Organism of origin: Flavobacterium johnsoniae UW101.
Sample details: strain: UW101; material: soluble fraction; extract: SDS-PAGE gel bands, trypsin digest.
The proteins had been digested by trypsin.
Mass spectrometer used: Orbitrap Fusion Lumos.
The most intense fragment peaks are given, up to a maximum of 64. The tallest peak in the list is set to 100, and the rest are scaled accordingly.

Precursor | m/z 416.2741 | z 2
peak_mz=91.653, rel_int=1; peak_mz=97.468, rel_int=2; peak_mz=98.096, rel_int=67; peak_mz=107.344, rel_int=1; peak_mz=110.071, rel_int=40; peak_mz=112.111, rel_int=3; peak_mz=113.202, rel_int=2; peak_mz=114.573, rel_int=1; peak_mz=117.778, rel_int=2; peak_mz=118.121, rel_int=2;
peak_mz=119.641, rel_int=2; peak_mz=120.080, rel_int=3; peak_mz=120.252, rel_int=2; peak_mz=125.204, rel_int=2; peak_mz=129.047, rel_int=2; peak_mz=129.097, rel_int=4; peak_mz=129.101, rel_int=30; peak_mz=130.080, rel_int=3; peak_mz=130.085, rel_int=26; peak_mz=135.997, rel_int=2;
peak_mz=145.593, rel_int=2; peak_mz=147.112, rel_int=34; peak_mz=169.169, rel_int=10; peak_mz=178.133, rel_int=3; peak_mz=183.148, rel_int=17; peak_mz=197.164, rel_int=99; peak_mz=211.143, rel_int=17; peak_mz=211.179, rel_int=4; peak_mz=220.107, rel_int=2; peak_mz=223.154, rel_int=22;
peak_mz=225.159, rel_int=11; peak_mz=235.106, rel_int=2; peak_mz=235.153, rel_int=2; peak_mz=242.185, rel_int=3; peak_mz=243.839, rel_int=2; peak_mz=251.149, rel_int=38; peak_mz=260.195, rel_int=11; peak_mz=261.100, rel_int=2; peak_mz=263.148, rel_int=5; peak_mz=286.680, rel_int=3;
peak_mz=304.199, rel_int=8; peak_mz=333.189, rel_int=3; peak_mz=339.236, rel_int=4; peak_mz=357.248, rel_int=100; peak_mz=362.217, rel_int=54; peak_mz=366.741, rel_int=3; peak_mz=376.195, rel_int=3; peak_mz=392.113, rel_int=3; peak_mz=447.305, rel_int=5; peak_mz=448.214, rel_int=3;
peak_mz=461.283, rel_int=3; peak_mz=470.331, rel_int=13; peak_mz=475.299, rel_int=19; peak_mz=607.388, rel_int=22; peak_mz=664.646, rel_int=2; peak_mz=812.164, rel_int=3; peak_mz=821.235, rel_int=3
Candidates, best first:
1. [+26.0157]-VVHLPLK - likely, 80%
Precursor neutral mass: 830.534 Da
Identified fragments:
98.096  a1
110.071  imm. H
129.101  y1-H2O
130.085  y1-NH3
147.112  y1
183.148  int LP-CO
197.164  a2
211.143  int LP
223.154  int HL-CO
225.159  b2
242.185  y2-H2O
251.149  int HL
260.195  y2
286.680  b5++
304.199  y5++
339.236  y3-H2O
357.248  y3
362.217  b3
447.305  a4
461.283  int HLPL
470.331  y4
475.299  b4
607.388  y5